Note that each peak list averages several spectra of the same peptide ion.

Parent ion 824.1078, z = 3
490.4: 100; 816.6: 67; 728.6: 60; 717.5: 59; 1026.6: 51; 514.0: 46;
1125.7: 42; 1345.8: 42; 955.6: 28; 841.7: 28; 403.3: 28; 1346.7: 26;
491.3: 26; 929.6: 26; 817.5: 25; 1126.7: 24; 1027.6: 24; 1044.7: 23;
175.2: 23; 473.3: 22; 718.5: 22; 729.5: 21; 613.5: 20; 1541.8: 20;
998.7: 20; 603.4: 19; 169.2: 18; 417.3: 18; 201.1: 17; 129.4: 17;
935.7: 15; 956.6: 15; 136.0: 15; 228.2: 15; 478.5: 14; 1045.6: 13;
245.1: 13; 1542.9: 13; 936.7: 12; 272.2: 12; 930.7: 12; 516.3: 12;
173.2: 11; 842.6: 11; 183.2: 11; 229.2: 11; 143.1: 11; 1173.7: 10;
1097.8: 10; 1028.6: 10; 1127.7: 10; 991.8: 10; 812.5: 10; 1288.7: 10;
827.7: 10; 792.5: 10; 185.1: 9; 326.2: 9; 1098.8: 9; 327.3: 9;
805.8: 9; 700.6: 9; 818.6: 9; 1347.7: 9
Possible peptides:
  RVFPLDLNAVGDEDIVNIPAFR (prob. 0.99)
Modifications: none; Elemental formula: C112H176N30O33; Cleavages seen: 16 of 21
Explained peaks: 490.4 -> y4 | 816.6 -> y7 | 728.6 -> b6 | 717.5 -> y6 | 1026.6 -> b9 | 514.0 -> b9++ | 1125.7 -> b10 | 1345.8 -> y12 | 955.6 -> b8 | 841.7 -> b7 | 403.3 -> b3 | 1346.7 -> y12 isotope | 491.3 -> y4 isotope | 929.6 -> y8 | 817.5 -> y7 isotope | 1126.7 -> b10 isotope | 1044.7 -> y9 | 175.2 -> y1 | 718.5 -> y6 isotope | 729.5 -> b6 isotope | 613.5 -> b5 | 1541.8 -> b14 | 998.7 -> a9 | 603.4 -> y5 | 956.6 -> b8 isotope | 228.2 -> a2 | 478.5 -> b8++ | 1045.6 -> y9 isotope | 1542.9 -> b14 isotope | 930.7 -> y8 isotope | 842.6 -> b7 isotope | 1173.7 -> y10 | 1097.8 -> a10 | 1288.7 -> y11

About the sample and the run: Origin (species): Zea mays. Ion dissociation was performed by HCD. Fragment masses are of low resolution, good to about 0.5 m/z.